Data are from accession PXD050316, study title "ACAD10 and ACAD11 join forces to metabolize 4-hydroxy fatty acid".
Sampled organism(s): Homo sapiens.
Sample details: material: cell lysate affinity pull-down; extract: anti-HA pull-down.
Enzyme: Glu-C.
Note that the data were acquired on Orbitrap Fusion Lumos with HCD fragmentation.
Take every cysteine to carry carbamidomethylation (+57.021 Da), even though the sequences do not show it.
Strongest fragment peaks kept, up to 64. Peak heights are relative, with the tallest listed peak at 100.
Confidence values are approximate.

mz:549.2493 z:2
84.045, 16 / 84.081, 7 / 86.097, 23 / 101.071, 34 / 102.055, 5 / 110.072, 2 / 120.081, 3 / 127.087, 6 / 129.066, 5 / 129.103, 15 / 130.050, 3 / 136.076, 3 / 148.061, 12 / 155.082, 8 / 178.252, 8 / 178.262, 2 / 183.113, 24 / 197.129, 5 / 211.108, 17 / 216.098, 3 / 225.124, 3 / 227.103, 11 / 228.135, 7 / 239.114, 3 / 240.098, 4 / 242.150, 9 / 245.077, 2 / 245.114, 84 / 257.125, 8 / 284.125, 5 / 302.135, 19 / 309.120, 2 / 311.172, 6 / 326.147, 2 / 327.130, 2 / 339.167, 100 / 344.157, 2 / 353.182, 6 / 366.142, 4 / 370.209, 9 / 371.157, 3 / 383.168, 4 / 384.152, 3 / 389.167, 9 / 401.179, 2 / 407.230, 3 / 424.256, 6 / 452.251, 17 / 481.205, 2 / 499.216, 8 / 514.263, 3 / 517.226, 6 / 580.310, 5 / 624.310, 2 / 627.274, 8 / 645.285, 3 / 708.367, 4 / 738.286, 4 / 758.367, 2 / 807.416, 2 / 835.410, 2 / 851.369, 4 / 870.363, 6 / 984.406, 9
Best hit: LNNMQDLVE plus a sodium ion in place of a proton (+21.982 Da), site not determined (prob. 40%) or another sequence or form (prob. 60%)
Precursor neutral mass: 1096.484 Da
Matched peaks: {"imm(E-18)": 84.045, "imm(L/I)": 86.097, "imm(Q)": 101.071, "imm(E)": 102.055, "y1-18": 130.050, "y1": 148.061, "b2-17": 211.108, "b2": 228.135, "b6": 738.286, "b7": 851.369, "y7": 870.363, "y8": 984.406}